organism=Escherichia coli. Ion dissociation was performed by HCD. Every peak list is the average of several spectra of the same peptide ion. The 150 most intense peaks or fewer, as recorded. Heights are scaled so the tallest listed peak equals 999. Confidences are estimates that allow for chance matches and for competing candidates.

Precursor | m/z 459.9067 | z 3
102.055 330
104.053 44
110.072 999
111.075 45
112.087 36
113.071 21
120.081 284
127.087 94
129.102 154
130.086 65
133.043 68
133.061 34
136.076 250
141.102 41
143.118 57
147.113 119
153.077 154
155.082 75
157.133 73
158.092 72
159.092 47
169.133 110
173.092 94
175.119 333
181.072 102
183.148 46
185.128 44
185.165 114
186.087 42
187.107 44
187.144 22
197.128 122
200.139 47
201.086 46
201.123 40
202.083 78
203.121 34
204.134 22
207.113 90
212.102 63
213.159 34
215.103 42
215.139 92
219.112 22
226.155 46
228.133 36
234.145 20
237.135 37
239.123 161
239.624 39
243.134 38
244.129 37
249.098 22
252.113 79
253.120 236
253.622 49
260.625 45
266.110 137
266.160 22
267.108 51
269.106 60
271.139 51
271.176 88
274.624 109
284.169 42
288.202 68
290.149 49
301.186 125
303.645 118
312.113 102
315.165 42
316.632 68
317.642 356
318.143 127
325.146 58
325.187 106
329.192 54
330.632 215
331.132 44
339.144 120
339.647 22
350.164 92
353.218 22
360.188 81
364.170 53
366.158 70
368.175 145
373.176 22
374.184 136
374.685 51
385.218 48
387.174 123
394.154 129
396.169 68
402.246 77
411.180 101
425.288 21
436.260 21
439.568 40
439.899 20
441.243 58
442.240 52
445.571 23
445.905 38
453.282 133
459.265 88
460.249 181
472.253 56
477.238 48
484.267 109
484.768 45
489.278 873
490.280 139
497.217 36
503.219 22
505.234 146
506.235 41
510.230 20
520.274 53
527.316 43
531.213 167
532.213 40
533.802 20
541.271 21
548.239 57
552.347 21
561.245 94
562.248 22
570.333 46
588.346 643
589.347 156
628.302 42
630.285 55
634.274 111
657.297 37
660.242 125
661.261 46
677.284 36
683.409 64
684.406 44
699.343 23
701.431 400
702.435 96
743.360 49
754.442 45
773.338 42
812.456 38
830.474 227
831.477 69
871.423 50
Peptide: HM[+43.0058]VHELVSNLR
How sure: 0.99
PTMs: carbamylation on M2 | Monoisotopic mass: 1376.6983 Da | Intensity explained: 40% | Backbone bonds with an ion: 9 of 10 | Source protein: Triosephosphate isomerase (tpiA, P0A858) | Location: 17-27 | Order taken from the database: H1-M2
Fragment annotation:
- 102.055: immonium E
- 104.053: immonium M
- 110.072: immonium H
- 111.075: immonium H iso1
- 112.087: immonium R-NH3
- 158.092: y1-NH3
- 175.119: y1
- 271.176: y2-NH3
- 274.624: b4++
- 288.202: y2
- 312.113: b2
- 315.165: SNL internal
- 339.144: b5++
- 339.647: b5++ iso1
- 385.218: y3-NH3
- 402.246: y3
- 411.180: b3
- 472.253: y4-NH3
- 484.267: y8++
- 484.768: y8++ iso1
- 489.278: y4
- 490.280: y4 iso1
- 533.802: y9++
- 548.239: b4
- 570.333: y5-H2O
- 588.346: y5
- 589.347: y5 iso1
- 677.284: b5
- 701.431: y6
- 702.435: y6 iso1
- 812.456: y7-H2O
- 830.474: y7
- 831.477: y7 iso1
- 871.423: b7-H2O